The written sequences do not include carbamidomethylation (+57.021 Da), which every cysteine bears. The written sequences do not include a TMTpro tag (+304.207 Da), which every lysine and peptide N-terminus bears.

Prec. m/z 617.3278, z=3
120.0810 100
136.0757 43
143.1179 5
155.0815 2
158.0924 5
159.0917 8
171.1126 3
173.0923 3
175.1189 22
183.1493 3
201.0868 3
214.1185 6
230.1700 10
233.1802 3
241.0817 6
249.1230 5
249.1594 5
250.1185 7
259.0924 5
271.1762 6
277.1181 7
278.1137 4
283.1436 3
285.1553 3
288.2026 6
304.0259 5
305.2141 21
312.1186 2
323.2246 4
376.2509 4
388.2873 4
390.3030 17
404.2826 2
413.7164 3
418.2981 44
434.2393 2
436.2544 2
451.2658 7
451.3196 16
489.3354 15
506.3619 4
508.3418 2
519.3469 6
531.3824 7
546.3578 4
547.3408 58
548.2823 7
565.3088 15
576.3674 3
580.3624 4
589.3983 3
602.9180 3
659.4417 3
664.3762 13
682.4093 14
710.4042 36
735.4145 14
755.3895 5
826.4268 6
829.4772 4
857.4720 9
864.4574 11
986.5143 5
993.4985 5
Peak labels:
175.12: y1
288.20: y2
451.27: y3
565.31: y4
664.38: y5
735.41: y6
864.46: y7
993.50: y8
418.30: b1
547.34: b2
710.40: b3
857.47: b4
986.51: b5
158.09: y1-NH3
271.18: y2-NH3
434.24: y3-NH3
548.28: y4-NH3
390.30: a1
519.35: a2
682.41: a3
829.48: a4
143.12: int AV-CO
171.11: int AV
173.09: int EA-CO
201.09: int EA
214.12: int VN
241.08: int EE-H2O
249.12: int FE-CO
250.12: int NY-CO
259.09: int EE
277.12: int FE
278.11: int NY
285.16: int AVN
120.08: F immonium
136.08: Y immonium
305.21: intact tag
Candidates: {"IEYFEEAVNYLR": 0.99}
Theoretical neutral mass: 1848.9583 Da; Share of listed intensity explained: 80%; Precursor neutral mass: 1848.962 Da

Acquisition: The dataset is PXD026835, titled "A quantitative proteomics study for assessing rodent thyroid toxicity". In terms of species, the sample is from Rattus norvegicus. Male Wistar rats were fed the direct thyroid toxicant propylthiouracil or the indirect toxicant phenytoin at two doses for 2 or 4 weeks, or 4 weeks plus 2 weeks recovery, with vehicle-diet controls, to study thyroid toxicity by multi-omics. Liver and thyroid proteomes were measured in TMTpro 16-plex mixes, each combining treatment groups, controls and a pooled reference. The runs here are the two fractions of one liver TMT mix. Sample details: strain: Wistar (RjHan:WI), male; material: liver; fraction: 1. The sample was digested using trypsin. The instrument was Q Exactive HF, and the fragmentation method was HCD.